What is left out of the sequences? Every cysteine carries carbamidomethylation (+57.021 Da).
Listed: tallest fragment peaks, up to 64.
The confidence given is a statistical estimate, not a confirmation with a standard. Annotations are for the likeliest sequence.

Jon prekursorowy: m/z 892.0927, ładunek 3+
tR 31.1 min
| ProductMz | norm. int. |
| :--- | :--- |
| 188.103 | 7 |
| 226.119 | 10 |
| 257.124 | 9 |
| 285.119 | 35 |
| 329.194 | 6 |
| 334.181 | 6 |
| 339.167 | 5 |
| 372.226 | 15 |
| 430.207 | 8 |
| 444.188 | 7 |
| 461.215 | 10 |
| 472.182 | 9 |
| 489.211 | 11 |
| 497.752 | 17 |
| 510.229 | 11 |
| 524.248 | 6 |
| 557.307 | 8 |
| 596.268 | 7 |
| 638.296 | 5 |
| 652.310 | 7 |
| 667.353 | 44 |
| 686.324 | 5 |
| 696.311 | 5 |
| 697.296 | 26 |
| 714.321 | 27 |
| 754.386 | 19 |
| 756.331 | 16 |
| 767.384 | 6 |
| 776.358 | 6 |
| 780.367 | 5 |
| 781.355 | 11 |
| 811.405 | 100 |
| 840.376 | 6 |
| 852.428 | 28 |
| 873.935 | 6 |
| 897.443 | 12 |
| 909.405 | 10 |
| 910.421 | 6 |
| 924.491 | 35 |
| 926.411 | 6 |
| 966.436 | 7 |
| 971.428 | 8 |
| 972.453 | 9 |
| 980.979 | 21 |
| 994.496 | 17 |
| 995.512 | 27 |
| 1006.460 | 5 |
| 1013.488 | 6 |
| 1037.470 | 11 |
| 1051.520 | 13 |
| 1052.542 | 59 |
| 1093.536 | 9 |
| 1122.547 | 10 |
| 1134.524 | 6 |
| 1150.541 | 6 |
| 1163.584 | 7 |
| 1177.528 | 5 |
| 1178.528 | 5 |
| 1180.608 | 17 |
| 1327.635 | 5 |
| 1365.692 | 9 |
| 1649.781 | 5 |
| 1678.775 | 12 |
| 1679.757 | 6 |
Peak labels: [(226.119, "int PGA"), (257.124, "int QQ"), (285.119, "int P(+15.99)GN"), (329.194, "y3"), (334.181, "y7(2+)"), (339.167, "int PGAP(+15.99)"), (461.215, "a5"), (472.182, "b5-NH3"), (489.211, "b5"), (510.229, "int P(+15.99)GNPGA"), (524.248, "int P(+15.99)GPAGQ"), (667.353, "y7"), (686.324, "a8"), (696.311, "b8-H2O"), (697.296, "b8-NH3"), (714.321, "b8"), (754.386, "y8"), (811.405, "y9"), (852.428, "y19(2+)"), (924.491, "y10"), (971.428, "b11"), (980.979, "y22(2+)"), (1052.542, "y12"), (1093.536, "y25(2+)"), (1163.584, "y13-NH3"), (1180.608, "y13"), (1365.692, "y15"), (1679.757, "b19")]
Candidates:
1) GFP(+15.99)GNPGAP(+15.99)GSP(+15.99)GPAGQQGAIGSP(+15.99)GPAGPR 0.35
2) something unlisted 0.65
Neutral mass: 2673.256 Da

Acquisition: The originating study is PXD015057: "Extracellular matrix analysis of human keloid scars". Species sampled: Homo sapiens. Experimental condition: material: dermis (de-epithelialized skin); extract: 4 M guanidine hydrochloride (integral ECM fraction). Proteins were cut into peptides with trypsin. Data acquired on Q Exactive.